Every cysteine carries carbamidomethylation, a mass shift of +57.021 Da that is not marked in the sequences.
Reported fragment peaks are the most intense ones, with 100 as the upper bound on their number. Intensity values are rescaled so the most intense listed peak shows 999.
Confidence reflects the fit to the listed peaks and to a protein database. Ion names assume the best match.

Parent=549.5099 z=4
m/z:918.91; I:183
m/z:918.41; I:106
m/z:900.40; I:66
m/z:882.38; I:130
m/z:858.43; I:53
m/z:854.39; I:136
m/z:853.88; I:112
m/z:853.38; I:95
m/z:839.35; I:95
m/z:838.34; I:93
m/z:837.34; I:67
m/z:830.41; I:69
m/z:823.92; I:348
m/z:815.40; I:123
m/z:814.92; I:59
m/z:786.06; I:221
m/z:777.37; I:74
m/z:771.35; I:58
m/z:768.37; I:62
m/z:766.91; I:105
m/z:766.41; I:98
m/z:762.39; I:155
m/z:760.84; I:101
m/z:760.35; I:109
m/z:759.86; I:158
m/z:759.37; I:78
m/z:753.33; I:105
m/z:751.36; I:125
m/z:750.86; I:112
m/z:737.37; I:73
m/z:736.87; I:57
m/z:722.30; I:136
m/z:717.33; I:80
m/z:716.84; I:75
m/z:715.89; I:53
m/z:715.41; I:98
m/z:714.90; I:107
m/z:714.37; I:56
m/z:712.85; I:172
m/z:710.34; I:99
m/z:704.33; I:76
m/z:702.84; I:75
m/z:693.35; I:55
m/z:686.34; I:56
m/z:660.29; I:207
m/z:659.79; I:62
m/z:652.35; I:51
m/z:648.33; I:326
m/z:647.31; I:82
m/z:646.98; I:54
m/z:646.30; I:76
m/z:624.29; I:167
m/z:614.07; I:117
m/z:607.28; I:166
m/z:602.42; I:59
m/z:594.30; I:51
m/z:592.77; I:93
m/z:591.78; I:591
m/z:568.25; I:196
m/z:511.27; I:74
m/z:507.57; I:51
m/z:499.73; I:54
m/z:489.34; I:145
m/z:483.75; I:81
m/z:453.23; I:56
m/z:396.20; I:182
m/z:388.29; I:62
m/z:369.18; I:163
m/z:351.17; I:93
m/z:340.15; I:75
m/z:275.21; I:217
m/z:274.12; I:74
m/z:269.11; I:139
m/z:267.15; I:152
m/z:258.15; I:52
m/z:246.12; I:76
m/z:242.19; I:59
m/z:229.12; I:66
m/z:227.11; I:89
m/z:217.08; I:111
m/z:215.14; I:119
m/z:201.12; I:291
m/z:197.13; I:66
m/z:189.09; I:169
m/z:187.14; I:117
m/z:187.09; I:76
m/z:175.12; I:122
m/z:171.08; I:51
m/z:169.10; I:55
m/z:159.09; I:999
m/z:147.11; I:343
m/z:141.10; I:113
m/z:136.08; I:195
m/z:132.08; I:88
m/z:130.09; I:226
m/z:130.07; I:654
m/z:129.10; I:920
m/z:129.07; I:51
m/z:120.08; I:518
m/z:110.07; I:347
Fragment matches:
y1 175.12
y7^2+ 483.75
y9^2+ 591.78
y10^2+ 648.33
y11^2+ 712.85
y12^2+ 777.37
b4 511.27
b6 771.35
b7 900.40
y11-NH3^2+ 704.33
y12-H2O^2+ 768.37
b3-H2O 396.20
b5-H2O 624.29
b6-H2O 753.33
b7-H2O 882.38
immonium F 120.08
Interpretation: EQRPMEELSEEDRFMLR
Certainty: 0.90
Precursor mass error: -1.9 ppm
Intensity explained: 19%
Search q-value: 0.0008
Source protein: Formin-like protein 1 (Fmnl1, Q9JL26)
Observed mass: 2194.010 Da

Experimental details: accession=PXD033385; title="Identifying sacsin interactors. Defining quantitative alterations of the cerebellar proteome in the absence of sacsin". The study covers Homo sapiens and Mus musculus. Recorded for this sample: strain: C57BL/6; material: cerebellum; genotype: wild type; extract: whole tissue lysate (8 M urea); method: Orbitrap Exploris 480. The proteins had been digested by trypsin. Tandem mass spectra were obtained by HCD.